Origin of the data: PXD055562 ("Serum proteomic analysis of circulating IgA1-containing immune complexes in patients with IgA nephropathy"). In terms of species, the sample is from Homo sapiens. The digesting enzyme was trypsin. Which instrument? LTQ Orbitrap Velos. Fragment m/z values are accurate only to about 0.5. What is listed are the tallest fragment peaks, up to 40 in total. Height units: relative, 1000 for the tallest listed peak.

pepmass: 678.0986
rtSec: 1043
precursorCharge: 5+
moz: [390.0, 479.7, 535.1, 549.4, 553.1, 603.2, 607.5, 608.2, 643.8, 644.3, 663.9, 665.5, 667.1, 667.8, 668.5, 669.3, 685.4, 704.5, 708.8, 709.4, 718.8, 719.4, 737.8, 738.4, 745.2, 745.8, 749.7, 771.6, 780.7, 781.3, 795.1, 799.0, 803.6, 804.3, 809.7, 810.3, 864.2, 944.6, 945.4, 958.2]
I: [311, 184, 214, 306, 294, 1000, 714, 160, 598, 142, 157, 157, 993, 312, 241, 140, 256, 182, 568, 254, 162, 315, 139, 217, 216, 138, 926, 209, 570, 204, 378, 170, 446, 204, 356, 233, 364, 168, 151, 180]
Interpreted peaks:
390.0,y3 +SQR
553.1,y4 +Y
795.1,y6 +NQ
958.2,y7 +Y
479.7,y7^2
745.2,y13^2
809.7,y14^2 +E
781.3,b22^3
535.1,y4-18
Ranked matches:
1. GWRCDNCRRPGGEPSPEGTTGQSYNQYSQR: 90%
Mods: none; Chemical formula: C138H208N48O49S2; Theoretical neutral mass: 3385.4701 Da; Precursor error: -4.0 ppm; Backbone bonds with an ion: 7 of 29; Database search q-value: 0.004; From protein: Fibronectin (FN1, P02751); Protein positions: 2418-2447; Taxon: Homo sapiens; Precursor neutral mass: 3385.457 Da